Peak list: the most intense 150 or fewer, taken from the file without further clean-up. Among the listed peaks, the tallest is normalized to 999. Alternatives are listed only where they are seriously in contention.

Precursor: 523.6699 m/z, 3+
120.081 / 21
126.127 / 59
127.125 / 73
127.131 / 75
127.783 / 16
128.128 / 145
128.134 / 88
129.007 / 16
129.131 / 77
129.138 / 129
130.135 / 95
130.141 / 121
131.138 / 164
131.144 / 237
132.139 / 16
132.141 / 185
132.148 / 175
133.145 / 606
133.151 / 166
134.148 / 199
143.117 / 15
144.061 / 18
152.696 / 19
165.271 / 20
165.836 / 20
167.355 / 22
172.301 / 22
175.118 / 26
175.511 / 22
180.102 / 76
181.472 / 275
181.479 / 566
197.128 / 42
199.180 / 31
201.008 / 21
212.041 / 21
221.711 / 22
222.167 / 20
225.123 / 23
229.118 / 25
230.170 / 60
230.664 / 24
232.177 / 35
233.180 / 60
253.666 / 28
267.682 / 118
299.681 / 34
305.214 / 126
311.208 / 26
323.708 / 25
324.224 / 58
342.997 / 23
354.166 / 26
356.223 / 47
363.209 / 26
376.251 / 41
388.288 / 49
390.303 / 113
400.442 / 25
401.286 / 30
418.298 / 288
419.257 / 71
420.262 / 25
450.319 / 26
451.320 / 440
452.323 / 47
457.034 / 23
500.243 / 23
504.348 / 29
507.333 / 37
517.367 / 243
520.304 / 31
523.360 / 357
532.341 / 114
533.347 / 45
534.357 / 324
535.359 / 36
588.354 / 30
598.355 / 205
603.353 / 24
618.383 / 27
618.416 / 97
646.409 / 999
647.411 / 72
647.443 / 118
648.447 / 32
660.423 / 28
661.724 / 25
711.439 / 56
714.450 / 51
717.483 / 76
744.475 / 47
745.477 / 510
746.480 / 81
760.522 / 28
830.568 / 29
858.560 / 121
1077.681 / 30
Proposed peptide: [TMTpro]-IVEVLLM[Oxidation]K[TMTpro]
Est. probability: 0.99
Modifications: a TMTpro tag on the N-terminus, oxidation on M7 and a TMTpro tag on K8 | Chemical formula: C60[13C]14H131N11[15N]4O18S | Matched intensity: 71% | Cleavages seen: 7 of 7 | Order not fixed by the main ion series: none
Peak annotations:
| m/z | ion |
|---|---|
| 646.409 | b3 |
| 133.145 | reporter |
| 745.477 | b4 |
| 451.320 | y1 |
| 534.357 | y2-CH4SO |
| 418.298 | b1 |
| 517.367 | b2 |
| 131.144 | reporter |
| 598.355 | y2 |
| 134.148 | reporter |
| 132.141 | reporter |
| 132.148 | reporter |
| 133.151 | reporter |
| 131.138 | reporter |
| 128.128 | reporter |
| 129.138 | reporter |
| 305.214 | intact tag |
| 858.560 | b5 |
| 130.141 | reporter |
| 647.443 | y3-CH4SO |
| 267.682 | y2-CH4SO^2 |
| 390.303 | a1 |
| 618.416 | a3 |
| 130.135 | reporter |
| 128.134 | reporter |
| 746.480 | b4 isotope |
| 129.131 | reporter |
| 717.483 | a4 |
| 127.131 | reporter |
| 127.125 | reporter |
| 647.411 | b3 isotope |
| 126.127 | reporter |
| 324.224 | y3-CH4SO^2 |
| 711.439 | y3 |
| 452.323 | y1 isotope |
| 356.223 | y3^2 |
| 535.359 | y2-CH4SO isotope |
| 299.681 | y2^2 |
| 648.447 | y3-CH4SO isotope |
| 830.568 | a5 |
| 760.522 | y4-CH4SO |
| 229.118 | int(VE) |
| 132.139 | reporter |

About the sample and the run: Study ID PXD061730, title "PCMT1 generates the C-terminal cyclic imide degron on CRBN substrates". Species in the dataset: Homo sapiens and Mus musculus. Experimental condition: run type: fraction series; material: hippocampus; tmt channels: wild type and Crbn knockout mice (4 each); fraction: 10. Proteolytic enzyme: trypsin. The peptide ions were fragmented by HCD; the mass spectrometer was Orbitrap Eclipse.